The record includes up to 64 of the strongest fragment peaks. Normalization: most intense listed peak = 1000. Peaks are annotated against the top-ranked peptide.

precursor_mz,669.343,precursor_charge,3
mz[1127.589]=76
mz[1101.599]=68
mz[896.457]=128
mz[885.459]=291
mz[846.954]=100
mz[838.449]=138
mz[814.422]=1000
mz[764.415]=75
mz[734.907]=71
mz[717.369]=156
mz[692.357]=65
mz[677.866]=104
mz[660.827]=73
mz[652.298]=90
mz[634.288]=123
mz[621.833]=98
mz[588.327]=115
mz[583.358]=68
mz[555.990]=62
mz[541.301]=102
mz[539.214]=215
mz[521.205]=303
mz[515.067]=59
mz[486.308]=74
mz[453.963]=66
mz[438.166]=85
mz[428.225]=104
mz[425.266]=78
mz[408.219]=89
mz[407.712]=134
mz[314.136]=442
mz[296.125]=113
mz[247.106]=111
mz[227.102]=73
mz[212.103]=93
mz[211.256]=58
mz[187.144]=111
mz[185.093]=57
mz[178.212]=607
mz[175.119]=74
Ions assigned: y1 at 175.119, internal-PE at 227.102, a2 at 247.106, y6^2 at 407.712, y3 at 425.266, internal-NK[GG]A at 428.225, b3 at 438.166, b4-18 at 521.205, b4 at 539.214, internal-LLNK[GG] at 583.358, y4 at 588.327, b5-18 at 634.288, b5 at 652.298, y10^2 at 677.866, y5 at 717.369, y6 at 814.422, y7 at 885.459, y8 at 1127.589
Possible identities:
  [Gln->pyro-Glu]-QYYTLLNK[GG]APEYLHR (confidence 99%)
PTMs: cyclisation to pyroglutamate on the N-terminus and a diglycine remnant of ubiquitin on K8
Theoretical neutral mass: 2005.0058 Da
Bonds covered: 10 of 14
Neutral mass: 2005.007 Da
Residues the ladder does not order: Q1-Y3, L6-N7, L13-H14

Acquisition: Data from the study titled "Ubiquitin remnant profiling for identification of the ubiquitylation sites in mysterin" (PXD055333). The sample analysed here came from Homo sapiens. Sample conditions: strain: HEK293T; material: cells; genotype: mysterin RING finger and ATPase mutant (H4014N/K2426A/K2775A) overexpression; extract: K-ε-GG ubiquitin remnant peptide enrichment. Protein digestion was performed with trypsin. Acquisition: HCD on Orbitrap Fusion Lumos.